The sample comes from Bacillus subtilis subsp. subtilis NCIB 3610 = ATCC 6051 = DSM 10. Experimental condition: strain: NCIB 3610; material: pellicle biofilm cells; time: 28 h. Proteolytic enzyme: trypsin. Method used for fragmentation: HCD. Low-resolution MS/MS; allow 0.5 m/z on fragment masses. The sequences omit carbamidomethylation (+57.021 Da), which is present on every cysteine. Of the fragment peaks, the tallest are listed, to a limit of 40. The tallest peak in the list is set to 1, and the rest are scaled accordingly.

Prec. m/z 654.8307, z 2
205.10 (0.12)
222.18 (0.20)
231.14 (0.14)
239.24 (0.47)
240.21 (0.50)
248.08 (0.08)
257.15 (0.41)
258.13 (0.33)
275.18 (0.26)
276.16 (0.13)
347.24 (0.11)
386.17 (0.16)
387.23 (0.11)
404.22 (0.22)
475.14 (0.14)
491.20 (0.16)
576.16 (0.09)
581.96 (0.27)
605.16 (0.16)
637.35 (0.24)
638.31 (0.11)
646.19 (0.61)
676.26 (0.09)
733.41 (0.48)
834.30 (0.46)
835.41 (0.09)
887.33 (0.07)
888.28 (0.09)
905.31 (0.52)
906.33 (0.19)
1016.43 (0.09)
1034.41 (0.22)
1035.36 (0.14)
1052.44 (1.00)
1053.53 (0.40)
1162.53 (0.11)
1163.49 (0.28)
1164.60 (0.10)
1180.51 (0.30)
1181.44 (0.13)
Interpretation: KQFATGANSEQK
Confidence: very high
Next best: none in contention
Formula: C55H89N17O20 | Monoisotopic mass: 1307.6470 Da | Mass error: -0.1 ppm | Explained intensity: 83% | Organism: Bacillus subtilis | Cleavage: one end was not made by the enzyme | Stretches of unproven order: S9-E10
Fragment ions:
y2 +QK: 275.18
y4 +SE: 491.20
y5 +N: 605.16
y6 +A: 676.26
y7 +G: 733.41
y8 +T: 834.30
y9 +A: 905.31
y10 +F: 1052.44
y11 +Q: 1180.51
b2 +KQ: 257.15
b4 +FA: 475.14
b5 +T: 576.16
b10: 1034.41
b11 +Q: 1162.53
y11-NH3: 1163.49
b2-H2O: 239.24
b2-NH3: 240.21
b10-H2O: 1016.43
b3-H2O or y3-H2O: 386.17
b3 or y3: 404.22
b11²⁺ or y11-H2O²⁺: 581.96
b9-NH3 or y9-NH3: 888.28
precursor-H2O²⁺: 646.19
y8 13C: 835.41
y9 13C: 906.33
b10 13C: 1035.36
y10 13C: 1053.53
y11-NH3 13C: 1164.60
y11 13C: 1181.44